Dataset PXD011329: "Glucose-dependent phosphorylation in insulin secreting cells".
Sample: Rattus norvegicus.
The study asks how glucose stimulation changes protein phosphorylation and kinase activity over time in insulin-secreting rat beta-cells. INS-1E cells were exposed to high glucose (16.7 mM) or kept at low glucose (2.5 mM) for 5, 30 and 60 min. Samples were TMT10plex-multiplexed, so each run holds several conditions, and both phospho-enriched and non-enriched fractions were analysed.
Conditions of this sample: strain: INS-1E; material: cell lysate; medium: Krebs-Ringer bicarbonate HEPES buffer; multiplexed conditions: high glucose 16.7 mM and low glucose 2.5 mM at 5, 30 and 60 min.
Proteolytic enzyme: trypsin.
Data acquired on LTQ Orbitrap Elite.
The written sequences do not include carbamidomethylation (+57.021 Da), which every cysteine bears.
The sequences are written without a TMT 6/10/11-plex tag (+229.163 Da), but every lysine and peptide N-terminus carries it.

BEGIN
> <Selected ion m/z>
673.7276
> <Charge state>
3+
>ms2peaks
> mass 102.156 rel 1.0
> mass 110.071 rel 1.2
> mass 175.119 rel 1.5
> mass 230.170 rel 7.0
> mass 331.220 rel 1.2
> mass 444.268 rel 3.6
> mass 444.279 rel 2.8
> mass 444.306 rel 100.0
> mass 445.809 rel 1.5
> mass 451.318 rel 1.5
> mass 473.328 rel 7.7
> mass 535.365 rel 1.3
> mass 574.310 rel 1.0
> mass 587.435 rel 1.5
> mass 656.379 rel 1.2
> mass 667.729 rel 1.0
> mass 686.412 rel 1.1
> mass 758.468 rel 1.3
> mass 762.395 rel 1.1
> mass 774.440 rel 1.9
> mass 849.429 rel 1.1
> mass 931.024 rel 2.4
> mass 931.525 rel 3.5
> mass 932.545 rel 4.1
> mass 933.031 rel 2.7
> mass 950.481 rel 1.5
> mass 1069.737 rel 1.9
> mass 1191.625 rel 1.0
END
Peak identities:
- y2 +PK, 473.328
- y4++ +AK, 451.318
- y6 +PA, 1069.737
- y6++, 535.365
- b1 +T, 331.220
- b3 +EN, 574.310
- b5 +ST, 762.395
- b6 +S, 849.429
- b7 +T, 950.481
- p-H2O+++, 667.729
Match: TENSTSTPAAKPK [90%]
Modifications: only the fixed ones | Molecular formula: C79[13C]12H154N19[15N]3O28 | Calculated mass: 2018.1617 Da | Precursor mass error: -0.3 ppm | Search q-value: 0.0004 | Observed mass: 2018.161 Da | Stretches of unproven order: E2-N3, S4-T5, P8-A9, A10-K11, P12-K13